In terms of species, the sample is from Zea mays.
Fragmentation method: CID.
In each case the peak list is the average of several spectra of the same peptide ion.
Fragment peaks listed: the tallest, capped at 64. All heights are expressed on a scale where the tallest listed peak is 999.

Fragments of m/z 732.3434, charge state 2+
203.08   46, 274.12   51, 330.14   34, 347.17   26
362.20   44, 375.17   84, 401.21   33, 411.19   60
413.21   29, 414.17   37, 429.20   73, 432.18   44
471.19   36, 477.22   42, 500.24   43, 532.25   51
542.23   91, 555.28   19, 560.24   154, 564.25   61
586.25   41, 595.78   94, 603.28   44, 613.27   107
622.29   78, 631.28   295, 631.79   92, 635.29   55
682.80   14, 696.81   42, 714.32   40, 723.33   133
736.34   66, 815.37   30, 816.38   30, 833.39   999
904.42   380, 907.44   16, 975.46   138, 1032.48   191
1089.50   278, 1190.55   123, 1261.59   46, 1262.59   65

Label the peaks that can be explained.
362.20 (y4), 477.22 (y5), 564.25 (y6), 635.29 (y7), 736.34 (y8), 833.39 (y9), 904.42 (y10), 975.46 (y11), 1032.48 (y12), 1089.50 (y13), 1190.55 (y14), 595.78 (y14^2), 1261.59 (y15), 696.81 (y16^2), 203.08 (b2), 274.12 (b3), 375.17 (b4), 432.18 (b5), 560.24 (b7), 631.28 (b8), 815.37 (y9-18), 622.29 (y15-18^2), 414.17 (b5-18), 471.19 (b6-18), 542.23 (b7-18), 613.27 (b8-18), 347.17 (a4), 532.25 (a7), 603.28 (a8), 723.33 (precursor-18^2), 816.38 (y9-18 M+1), 1262.59 (y15 M+1)

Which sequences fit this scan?
AMATGGAAPTASDAGSK - 99%

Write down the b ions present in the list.
b2, b3, b4, b5, b7 and b8.